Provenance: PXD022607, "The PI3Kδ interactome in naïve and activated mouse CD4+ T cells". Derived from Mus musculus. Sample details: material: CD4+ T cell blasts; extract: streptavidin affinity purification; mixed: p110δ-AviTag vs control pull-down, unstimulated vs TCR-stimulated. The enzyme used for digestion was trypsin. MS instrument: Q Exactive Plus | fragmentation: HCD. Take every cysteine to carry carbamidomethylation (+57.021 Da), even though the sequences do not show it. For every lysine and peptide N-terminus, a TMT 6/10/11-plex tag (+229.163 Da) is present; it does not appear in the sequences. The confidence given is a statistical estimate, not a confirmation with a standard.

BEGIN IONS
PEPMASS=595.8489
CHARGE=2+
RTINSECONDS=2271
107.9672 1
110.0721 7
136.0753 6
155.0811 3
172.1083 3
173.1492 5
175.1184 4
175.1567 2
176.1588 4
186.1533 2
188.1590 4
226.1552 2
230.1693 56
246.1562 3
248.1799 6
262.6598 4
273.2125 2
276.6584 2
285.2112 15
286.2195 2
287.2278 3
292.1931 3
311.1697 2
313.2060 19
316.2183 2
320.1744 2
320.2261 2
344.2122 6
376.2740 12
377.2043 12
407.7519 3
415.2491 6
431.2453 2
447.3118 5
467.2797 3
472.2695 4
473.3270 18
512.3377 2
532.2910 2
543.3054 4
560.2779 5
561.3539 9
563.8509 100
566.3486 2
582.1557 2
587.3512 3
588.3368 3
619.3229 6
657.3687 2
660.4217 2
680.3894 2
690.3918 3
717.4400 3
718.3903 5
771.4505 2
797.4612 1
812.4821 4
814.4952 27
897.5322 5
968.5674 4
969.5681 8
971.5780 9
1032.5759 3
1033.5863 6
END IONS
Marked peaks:
* 230.1693 = intact tag
* 376.2740 = y1
* 377.2043 = b1
* 407.7519 = y6++
* 447.3118 = y2
* 467.2797 = b3-CH4SO
* 561.3539 = y3
* 563.8509 = parent-CH4SO++
* 566.3486 = b4-CH4SO
* 660.4217 = y4
* 680.3894 = b5-CH4SO
* 717.4400 = y5
* 797.4612 = y6-NH3
* 814.4952 = y6
Matches: {"M[Oxidation]PGVNAK": "confident, 99%"}
Modified residues: oxidation on M1
Molecular formula: C46[13C]8H93N11[15N]2O14S
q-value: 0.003
Taxon: Mus musculus
Neutral mass: 1189.683 Da
Residues whose order the peaks leave open: none